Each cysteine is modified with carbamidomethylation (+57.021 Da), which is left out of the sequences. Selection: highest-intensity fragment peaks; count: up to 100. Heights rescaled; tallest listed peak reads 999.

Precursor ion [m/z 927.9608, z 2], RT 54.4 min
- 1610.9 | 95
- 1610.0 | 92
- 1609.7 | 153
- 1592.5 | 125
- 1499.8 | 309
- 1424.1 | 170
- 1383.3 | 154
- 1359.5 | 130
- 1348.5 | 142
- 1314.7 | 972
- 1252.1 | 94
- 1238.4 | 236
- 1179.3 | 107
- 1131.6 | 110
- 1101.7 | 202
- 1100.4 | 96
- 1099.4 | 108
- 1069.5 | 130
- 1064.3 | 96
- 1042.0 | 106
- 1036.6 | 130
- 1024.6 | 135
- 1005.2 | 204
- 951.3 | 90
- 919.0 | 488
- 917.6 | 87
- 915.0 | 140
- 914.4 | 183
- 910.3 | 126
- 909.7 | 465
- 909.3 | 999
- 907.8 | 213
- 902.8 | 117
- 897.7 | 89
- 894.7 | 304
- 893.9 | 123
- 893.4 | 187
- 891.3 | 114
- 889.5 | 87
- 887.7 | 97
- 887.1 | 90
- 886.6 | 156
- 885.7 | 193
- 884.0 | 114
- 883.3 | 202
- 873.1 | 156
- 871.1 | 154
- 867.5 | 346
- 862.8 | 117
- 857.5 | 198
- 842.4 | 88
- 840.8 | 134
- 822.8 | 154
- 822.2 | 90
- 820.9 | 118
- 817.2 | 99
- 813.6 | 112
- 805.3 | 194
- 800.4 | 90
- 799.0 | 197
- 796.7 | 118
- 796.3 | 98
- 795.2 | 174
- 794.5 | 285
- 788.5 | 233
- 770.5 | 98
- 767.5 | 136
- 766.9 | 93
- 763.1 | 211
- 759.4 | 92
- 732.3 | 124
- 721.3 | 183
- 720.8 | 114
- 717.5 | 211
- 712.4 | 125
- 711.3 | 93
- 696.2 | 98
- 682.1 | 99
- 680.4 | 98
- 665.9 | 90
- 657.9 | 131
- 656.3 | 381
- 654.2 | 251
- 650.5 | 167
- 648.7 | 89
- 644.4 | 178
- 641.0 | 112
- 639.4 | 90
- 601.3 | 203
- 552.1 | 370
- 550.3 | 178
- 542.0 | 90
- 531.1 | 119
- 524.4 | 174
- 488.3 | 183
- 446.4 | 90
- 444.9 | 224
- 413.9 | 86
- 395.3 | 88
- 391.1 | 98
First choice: VQQNADGPQEAGTLEAVK
Assignment confidence: very likely
Modified residues: none
Intensity explained: 19%
Cleavages seen: 7 of 17
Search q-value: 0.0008
Protein: Spindle assembly abnormal protein 6 N-terminal domain-containing protein (AB1Y20_011110, A0AB34INM8)
Position in protein: 39-56
Neutral mass: 1853.907 Da
Residues whose order the peaks leave open: V1-Q3, N4-A5, G7-Q9, G12-L14, E15-K18
Annotated peaks:
m/z 446.4: y(4)
m/z 524.4: b(5)-NH3
m/z 639.4: b(6)-NH3
m/z 656.3: b(6)
m/z 657.9: y(13)²⁺
m/z 717.5: y(7)
m/z 770.5: y(8)-H2O
m/z 788.5: y(8)
m/z 917.6: y(9)
m/z 919.0: prec-H2O²⁺
m/z 1314.7: y(13)
m/z 1499.8: y(15)

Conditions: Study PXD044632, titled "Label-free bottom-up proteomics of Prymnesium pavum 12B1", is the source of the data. Source species: Prymnesium parvum. Conditions of this sample: strain: 12B1; material: lyophilized cell pellet; extract: tryptic peptides (urea/SDS lysate). Proteins were subjected to digestion with trypsin. Fragmentation was carried out by CID, with Orbitrap Fusion as the instrument. Expect fragment mass errors of up to 0.5 m/z.